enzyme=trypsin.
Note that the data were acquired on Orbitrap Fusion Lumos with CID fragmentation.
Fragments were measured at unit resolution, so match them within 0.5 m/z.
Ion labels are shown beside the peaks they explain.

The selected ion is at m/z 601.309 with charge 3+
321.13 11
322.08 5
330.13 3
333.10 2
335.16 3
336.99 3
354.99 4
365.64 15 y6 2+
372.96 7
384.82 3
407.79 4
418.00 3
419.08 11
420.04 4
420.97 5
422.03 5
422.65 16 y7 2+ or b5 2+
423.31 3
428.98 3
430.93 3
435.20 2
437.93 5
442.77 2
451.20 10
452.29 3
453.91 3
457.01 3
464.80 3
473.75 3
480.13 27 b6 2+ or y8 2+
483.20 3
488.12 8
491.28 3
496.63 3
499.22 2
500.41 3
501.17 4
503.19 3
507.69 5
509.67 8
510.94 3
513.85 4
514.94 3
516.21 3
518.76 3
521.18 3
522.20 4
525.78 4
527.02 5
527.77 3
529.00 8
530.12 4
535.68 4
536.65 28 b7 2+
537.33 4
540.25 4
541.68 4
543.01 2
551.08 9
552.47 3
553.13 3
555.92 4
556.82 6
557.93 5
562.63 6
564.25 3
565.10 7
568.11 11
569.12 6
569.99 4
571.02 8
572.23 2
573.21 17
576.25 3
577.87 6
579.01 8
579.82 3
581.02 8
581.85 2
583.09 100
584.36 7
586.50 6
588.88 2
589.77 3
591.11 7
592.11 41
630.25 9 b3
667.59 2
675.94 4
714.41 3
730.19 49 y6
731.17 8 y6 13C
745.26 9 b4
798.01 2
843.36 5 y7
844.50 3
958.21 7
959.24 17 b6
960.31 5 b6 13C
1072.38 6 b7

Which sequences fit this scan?
(+304.21)-DPIDVDLPEEAER (0.98)

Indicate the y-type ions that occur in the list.
y6 and y7.

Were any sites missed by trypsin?
None were missed.